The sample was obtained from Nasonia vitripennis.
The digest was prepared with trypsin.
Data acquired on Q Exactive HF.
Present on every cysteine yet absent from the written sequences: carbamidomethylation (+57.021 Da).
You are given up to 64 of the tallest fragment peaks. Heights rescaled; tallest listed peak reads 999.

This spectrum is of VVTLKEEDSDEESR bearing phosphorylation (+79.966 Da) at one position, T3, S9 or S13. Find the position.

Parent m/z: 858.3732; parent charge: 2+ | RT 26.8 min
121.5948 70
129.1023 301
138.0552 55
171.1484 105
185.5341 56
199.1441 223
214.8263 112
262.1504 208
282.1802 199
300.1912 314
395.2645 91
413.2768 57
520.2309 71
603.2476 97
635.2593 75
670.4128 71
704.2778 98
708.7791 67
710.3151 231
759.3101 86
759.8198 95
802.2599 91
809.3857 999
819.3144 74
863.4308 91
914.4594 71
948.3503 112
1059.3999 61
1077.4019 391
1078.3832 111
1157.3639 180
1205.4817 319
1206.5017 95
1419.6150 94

Localization to S9 is in line with y2 at 262.1504, y4 at 520.2309 and y5 at 635.2593; localization to S13 is not. For b3 at 300.1912, b6 at 670.4128 and y6 at 802.2599, S9 gives a match and placement on T3 gives none. Answer: S9 (VVTLKEEDS(+79.97)DEESR).

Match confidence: 99%
Ion assignments:
262.1504 y2
520.2309 y4
635.2593 y5
802.2599 y6
708.7791 y11(2+)
759.3101 y12(2+)
199.1441 b2
300.1912 b3
413.2768 b4
670.4128 b6
704.2778 y6-H3PO4
819.3144 y7-H3PO4
948.3503 y8-H3PO4
1077.4019 y9-H3PO4
1157.3639 y9-H2O
1205.4817 y10-H3PO4
603.2476 y10-H3PO4(2+)
1419.6150 y12-H3PO4
710.3151 y12-H3PO4(2+)
282.1802 b3-H2O
395.2645 b4-H2O
171.1484 a2
809.3857 parent-H3PO4(2+)